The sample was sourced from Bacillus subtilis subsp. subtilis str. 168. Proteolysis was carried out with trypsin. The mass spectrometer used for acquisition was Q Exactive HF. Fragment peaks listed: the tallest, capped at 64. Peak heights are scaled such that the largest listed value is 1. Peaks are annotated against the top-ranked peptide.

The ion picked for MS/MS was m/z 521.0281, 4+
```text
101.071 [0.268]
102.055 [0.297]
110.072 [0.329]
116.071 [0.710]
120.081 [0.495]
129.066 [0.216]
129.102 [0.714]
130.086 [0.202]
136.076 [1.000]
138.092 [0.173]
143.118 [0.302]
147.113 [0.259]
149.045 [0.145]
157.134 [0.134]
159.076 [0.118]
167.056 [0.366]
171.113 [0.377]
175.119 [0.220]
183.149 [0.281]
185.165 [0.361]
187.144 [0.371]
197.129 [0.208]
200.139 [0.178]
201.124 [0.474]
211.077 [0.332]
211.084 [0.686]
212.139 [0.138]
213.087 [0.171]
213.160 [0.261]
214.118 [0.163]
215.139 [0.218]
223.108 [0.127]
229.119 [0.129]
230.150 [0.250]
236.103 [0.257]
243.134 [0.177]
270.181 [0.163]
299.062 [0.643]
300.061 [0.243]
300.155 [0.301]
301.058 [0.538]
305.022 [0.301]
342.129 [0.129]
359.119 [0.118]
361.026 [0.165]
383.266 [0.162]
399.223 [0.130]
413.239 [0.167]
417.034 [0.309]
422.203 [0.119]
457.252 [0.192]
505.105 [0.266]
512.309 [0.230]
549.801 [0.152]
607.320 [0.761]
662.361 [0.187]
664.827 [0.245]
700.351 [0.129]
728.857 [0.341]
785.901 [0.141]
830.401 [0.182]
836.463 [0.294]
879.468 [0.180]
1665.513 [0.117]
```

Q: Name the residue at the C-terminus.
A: The residue is arginine (R).

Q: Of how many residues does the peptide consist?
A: It contains 19 residues.

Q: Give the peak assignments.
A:
175.119  y1 +R
607.320  y5
836.463  y7 +TK
549.801  y9^2+ +YV
664.827  y11^2+ +DD
700.351  y12^2+ +A
728.857  y13^2+ +G
213.160  b2 +VI
270.181  b3 +G
383.266  b4 +L
512.309  b5 +E
185.165  a2
300.155  internal GLE
359.119  internal GADD
413.239  internal IGLE
102.055  Imm-E
120.081  Imm-F
136.076  Imm-Y

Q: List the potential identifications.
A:
  VIGLEIGADDYVTKPFSTR, very strong, 99%

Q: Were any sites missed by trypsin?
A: The peptide contains none.

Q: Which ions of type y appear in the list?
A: y1, y5, y7, y9, y11, y12 and y13.